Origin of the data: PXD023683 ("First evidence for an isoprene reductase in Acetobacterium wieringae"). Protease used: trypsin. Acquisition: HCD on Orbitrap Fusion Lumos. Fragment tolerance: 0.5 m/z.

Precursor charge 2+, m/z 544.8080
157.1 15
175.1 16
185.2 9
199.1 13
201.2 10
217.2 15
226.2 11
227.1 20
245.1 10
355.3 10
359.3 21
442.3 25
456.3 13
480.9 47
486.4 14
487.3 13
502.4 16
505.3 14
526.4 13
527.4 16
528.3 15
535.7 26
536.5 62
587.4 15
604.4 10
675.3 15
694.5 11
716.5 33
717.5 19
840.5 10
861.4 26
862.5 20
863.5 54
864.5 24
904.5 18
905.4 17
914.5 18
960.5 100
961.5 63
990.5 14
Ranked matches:
#1 KPFELDAIR (secure)
Mods: none
Theoretical neutral mass: 1087.6026 Da
Error: -1.1 ppm
Matched intensity: 56%
Cleavages seen: 6 of 8
Residues the ladder does not order: L5-D6, A7-I8
Identified fragments: 175.1 -> y1, 359.3 -> y3, 587.4 -> y5, 716.5 -> y6, 863.5 -> y7, 960.5 -> y8, 480.9 -> y8++, 226.2 -> b2, 502.4 -> b4, 914.5 -> b8, 157.1 -> y1-H2O, 456.3 -> y4-H2O, 355.3 -> b3-H2O, 535.7 -> precursor-H2O++, 717.5 -> y6 isotope, 864.5 -> y7 isotope, 961.5 -> y8 isotope